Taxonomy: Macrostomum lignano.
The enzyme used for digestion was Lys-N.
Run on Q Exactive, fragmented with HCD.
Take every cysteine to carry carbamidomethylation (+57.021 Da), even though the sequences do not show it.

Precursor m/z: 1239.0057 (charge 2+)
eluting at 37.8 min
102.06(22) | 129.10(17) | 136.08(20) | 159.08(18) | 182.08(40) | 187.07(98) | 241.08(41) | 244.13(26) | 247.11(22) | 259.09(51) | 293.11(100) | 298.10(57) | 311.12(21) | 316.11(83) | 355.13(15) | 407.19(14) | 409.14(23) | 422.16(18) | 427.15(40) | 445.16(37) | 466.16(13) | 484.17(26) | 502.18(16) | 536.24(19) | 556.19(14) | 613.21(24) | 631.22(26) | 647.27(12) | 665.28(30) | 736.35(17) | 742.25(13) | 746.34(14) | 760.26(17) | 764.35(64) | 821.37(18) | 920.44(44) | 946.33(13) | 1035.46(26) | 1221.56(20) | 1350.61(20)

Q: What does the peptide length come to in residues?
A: A total of 22 residues.

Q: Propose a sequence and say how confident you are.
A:
* KDYEEVGVDSVEGEGEEEGEEY (confidence 99%)

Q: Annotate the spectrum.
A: 102.06 is Imm-E, 136.08 is Imm-Y, 159.08 is int EG-CO, 182.08 is y1, 187.07 is int EG, 241.08 is int EE-H2O, 244.13 is b2, 259.09 is int EE, 293.11 is y2-H2O, 298.10 is int EGE-H2O, 311.12 is y2, 316.11 is int EGE, 407.19 is b3, 422.16 is y3-H2O, 445.16 is int EGEE, 536.24 is b4, 647.27 is b5-H2O, 665.28 is b5, 736.35 is a6, 746.34 is b6-H2O, 764.35 is b6, 821.37 is b7, 920.44 is b8, 1035.46 is b9, 1221.56 is b11, 1350.61 is b12

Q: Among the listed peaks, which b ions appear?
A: b2, b3, b4, b5, b6, b7, b8, b9, b11 and b12.